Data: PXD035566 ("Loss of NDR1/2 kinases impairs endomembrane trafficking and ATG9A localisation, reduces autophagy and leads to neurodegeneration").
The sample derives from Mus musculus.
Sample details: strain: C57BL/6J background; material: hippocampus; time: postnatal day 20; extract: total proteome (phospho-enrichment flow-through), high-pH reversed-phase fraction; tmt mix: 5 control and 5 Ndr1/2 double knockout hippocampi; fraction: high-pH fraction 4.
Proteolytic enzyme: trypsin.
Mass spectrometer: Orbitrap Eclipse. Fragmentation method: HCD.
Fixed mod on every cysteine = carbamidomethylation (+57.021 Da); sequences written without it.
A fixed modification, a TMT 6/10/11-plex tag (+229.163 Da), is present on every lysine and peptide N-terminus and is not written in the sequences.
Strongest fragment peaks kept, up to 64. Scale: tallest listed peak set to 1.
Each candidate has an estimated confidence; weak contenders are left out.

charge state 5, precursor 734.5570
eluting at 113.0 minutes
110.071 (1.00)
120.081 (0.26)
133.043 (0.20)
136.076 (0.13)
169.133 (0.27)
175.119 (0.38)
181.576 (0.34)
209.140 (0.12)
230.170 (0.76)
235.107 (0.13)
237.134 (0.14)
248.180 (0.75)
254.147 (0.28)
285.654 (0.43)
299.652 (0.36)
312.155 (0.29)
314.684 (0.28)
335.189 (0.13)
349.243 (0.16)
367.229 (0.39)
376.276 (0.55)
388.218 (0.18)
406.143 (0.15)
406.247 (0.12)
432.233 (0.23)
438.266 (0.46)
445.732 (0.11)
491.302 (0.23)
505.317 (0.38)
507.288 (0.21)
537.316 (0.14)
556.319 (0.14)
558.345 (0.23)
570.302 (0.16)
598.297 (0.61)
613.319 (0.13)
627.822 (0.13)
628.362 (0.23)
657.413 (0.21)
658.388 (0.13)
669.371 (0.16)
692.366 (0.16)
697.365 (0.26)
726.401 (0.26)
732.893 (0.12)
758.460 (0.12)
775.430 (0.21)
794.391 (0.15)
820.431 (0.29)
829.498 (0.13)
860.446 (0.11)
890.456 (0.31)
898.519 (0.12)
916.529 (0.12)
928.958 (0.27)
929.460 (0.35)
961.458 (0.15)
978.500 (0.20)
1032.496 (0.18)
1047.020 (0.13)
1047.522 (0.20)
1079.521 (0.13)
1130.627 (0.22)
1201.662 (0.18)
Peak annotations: {"y1": 175.12, "y9(2+)": 537.32, "b1": 367.23, "b2": 438.27, "b3": 598.30, "b3(2+)": 299.65, "b4": 697.37, "y9-CH4SO(2+)": 505.32, "a3": 570.30, "a4": 669.37, "int PVD": 312.16, "immonium H": 110.07, "immonium F": 120.08, "immonium C(cam)": 133.04, "cleaved tag": 230.17}
Best match: HACVPVDFEEVHVSSNADEEDIRNAIM(ox)AIR (60%) or none of these (40%)
Observed mass: 3667.749 Da